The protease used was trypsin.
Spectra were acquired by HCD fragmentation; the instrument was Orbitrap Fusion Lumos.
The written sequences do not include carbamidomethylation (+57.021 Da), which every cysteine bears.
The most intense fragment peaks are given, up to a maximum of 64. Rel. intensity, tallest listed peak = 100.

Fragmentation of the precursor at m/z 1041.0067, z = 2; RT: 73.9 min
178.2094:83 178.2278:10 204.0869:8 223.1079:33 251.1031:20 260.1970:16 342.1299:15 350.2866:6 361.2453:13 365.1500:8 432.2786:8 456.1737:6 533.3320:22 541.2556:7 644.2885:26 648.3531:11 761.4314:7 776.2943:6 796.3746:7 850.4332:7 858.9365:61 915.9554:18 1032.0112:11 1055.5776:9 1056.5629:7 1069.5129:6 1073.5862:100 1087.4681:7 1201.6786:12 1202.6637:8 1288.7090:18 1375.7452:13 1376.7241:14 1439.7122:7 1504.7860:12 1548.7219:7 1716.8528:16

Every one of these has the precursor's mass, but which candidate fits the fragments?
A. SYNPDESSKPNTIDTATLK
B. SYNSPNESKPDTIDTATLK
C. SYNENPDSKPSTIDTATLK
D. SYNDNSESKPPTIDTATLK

A, namely SYNPDESSKPNTIDTATLK. Matches (b and y ions) = 16 for A, 12 for B, 12 for C and 11 for D.

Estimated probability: 99%
Explained peaks:
223.1079: a2+
251.1031: b2+
260.1970: y2+
342.1299: int PDE
361.2453: y3+
365.1500: b3+
432.2786: y4+
456.1737: int NPDE
533.3320: y5+
644.2885: int PDESSK
648.3531: y6+
761.4314: y7+
850.4332: y16-NH3++
858.9365: y16++
915.9554: y17++
1032.0112: precursor-H2O++
1055.5776: y10-H2O+
1056.5629: y10-NH3+
1073.5862: y10+
1087.4681: b10-H2O+
1201.6786: y11+
1288.7090: y12+
1375.7452: y13+
1504.7860: y14+
1716.8528: y16+